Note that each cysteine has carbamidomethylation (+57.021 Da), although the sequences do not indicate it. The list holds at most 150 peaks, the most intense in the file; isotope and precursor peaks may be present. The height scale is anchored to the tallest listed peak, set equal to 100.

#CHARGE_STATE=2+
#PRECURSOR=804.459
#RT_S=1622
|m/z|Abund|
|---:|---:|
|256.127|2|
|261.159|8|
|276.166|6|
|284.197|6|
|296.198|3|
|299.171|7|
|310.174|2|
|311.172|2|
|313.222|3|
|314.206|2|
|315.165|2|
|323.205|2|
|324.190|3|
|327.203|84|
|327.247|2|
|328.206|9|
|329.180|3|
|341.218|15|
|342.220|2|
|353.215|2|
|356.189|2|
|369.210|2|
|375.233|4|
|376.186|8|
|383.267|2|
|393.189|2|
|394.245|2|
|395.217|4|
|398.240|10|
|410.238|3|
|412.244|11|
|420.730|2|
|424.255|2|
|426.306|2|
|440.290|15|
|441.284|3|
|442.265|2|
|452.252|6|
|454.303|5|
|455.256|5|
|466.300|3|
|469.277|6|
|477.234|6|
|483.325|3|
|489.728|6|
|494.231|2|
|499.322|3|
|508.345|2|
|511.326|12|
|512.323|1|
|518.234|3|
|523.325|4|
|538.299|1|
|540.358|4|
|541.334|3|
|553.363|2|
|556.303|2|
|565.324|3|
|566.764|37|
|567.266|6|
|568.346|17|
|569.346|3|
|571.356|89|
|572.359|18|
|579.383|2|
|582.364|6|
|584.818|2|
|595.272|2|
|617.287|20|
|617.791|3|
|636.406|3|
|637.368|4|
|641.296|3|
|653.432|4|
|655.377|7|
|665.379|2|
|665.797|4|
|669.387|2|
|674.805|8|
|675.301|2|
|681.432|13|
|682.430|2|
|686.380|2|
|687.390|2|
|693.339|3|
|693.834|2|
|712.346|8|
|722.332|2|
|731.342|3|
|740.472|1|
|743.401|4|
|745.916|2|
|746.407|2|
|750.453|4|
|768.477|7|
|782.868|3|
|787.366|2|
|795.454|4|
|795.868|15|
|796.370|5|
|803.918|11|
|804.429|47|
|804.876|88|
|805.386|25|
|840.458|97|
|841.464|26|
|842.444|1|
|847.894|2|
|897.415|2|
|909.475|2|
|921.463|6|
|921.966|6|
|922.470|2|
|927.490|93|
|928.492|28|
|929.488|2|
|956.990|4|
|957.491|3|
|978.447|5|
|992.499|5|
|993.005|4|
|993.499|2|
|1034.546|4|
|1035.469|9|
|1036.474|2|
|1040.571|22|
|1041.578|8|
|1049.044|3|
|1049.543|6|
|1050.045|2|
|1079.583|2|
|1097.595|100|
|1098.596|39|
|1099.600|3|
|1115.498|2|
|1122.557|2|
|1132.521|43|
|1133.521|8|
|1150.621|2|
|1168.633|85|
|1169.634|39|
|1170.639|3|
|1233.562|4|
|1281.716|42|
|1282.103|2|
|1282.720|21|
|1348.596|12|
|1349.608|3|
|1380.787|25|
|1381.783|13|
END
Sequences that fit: {"VQVIAGLSPGDPVVTR": "99%"}
Modifications: none; Calculated mass: 1606.9043 Da; Bond coverage: 12 of 15; Source protein: Cobalt-zinc-cadmium resistance protein (MXAN_7438, Q1CVN0); Protein's organism: Myxococcus xanthus; Neutral mass: 1606.903 Da
What each peak is: 276.166 y2, 375.233 y3, 571.356 y5, 686.380 y6, 743.401 y7, 840.458 y8, 420.730 y8²⁺, 927.490 y9, 1040.571 y10, 1097.595 y11, 1168.633 y12, 584.818 y12²⁺, 1281.716 y13, 1380.787 y14, 327.203 b3, 440.290 b4, 511.326 b5, 568.346 b6, 681.432 b7, 909.475 y9-H2O, 1079.583 y11-H2O, 1150.621 y12-H2O, 745.916 y15-H2O²⁺, 746.407 y15-NH3²⁺, 310.174 b3-NH3, 750.453 b8-H2O, 653.432 a7, 795.454 precursor-H2O²⁺, 284.197 internal-VIA, 296.198 internal-PVV, 329.180 internal-AGLS, 341.218 internal-QVI, 328.206 b3 M+1, 342.220 internal-QVI M+1, 569.346 b6 M+1, 572.359 y5 M+1, 682.430 b7 M+1, 841.464 y8 M+1, 928.492 y9 M+1, 929.488 y9 M+2, 1041.578 y10 M+1, 1098.596 y11 M+1, 1099.600 y11 M+2, 1169.634 y12 M+1, 1170.639 y12 M+2, 1282.720 y13 M+1, 1381.783 y14 M+1

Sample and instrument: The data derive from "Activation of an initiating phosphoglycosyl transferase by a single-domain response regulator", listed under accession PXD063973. Sample: Myxococcus xanthus DK 1622. Conditions of this sample: strain: DK1622 background; material: cells. Peptides were produced with trypsin as the protease. The peptide ions were fragmented by HCD; the mass spectrometer was Orbitrap Exploris 480.